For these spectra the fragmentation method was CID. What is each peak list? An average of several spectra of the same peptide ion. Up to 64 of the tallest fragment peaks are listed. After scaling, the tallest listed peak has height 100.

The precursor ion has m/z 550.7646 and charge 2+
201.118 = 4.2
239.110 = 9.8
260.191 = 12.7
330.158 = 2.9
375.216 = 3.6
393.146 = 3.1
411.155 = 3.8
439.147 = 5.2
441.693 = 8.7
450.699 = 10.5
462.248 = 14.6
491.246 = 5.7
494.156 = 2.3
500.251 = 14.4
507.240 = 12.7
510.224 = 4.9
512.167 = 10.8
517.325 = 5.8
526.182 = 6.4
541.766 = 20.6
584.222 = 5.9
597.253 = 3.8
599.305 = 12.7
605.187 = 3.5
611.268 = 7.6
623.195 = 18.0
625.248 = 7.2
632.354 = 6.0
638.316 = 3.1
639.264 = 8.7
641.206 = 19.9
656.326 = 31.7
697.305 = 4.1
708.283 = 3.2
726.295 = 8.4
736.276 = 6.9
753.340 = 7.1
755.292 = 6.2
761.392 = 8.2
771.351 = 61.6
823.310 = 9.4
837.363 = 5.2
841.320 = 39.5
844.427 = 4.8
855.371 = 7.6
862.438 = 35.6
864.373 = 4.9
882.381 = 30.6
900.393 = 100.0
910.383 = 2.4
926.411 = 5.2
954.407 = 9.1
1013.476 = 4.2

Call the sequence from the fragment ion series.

Precursor at m/z 550.7646 and 2+, hence neutral mass 1099.515 Da.

y series | from C-terminus | start H2O + H+ (19.018):
y2 260.191: +241.173 = maybe K + L/I; order not shown
y3 375.216: +115.025 = D
y4 462.248: +87.032 = S
y5 599.305: +137.057 = H
y6 656.326: +57.021 = G
y7 771.351: +115.025 = D
y8 900.393: +129.042 = E
y9 1013.476: +113.083 = L/I
Delta (MH+ - last y): 87.05 = S

b series read N-terminus first; origin at a proton (1.007):
b2 201.118: +200.111 = maybe L/I + S, or T + V; order not shown
b3 330.158: +129.040 = E
b 639.264: +309.106 = residues left unassigned
b 726.295: +87.031 = S
b 841.320: +115.025 = D
b 954.407: +113.087 = L/I
From the last b ion to the whole peptide (MH+, less water): 128.10 = K

Result: SLEDGHSDLK, 1099.515 Da (calculated). Caveat: nothing in these steps tells L from I.

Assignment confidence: 99%
Assigned peaks: 201.118 -> b(2), 260.191 -> y(2), 330.158 -> b(3), 375.216 -> y(3), 439.147 -> internal EDGH, 441.693 -> y(8)-H2O++, 450.699 -> y(8)++, 462.248 -> y(4), 507.240 -> y(9)++, 599.305 -> y(5), 611.268 -> a(6), 638.316 -> y(6)-H2O, 639.264 -> b(6), 656.326 -> y(6), 708.283 -> b(7)-H2O, 726.295 -> b(7), 753.340 -> y(7)-H2O, 771.351 -> y(7), 823.310 -> b(8)-H2O, 841.320 -> b(8), 882.381 -> y(8)-H2O, 900.393 -> y(8), 926.411 -> a(9), 954.407 -> b(9), 1013.476 -> y(9)